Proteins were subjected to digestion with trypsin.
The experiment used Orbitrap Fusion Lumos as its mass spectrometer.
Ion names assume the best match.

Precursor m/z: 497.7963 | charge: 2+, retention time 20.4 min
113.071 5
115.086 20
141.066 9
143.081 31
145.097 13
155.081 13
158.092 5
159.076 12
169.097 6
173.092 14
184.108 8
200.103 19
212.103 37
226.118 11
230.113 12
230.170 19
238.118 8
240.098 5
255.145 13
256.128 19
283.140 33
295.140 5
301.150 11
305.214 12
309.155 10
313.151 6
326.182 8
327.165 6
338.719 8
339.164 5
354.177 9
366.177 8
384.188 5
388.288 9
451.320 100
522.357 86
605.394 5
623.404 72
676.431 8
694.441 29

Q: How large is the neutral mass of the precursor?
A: From (m/z − 1.00728) × 2 we get 993.578 Da.

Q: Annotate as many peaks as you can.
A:
  451.320 y1
  522.357 y2
  623.404 y3
  212.103 internal AGT-H2O
  283.140 b4-H2O
  143.081 b2
  694.441 y4
  115.086 a2
  200.103 b3
  173.092 internal TA
  145.097 internal TA-CO
  155.081 internal TA-H2O
  305.214 cleaved tag
  230.113 internal AGT
  159.076 internal GT
  301.150 b4
  354.177 b5-H2O
  141.066 internal GT-H2O
  338.719 y4-H2O^2+
  676.431 y4-H2O
  605.394 y3-H2O

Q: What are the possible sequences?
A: AAGTATAK[TMTpro] (confidence 99%)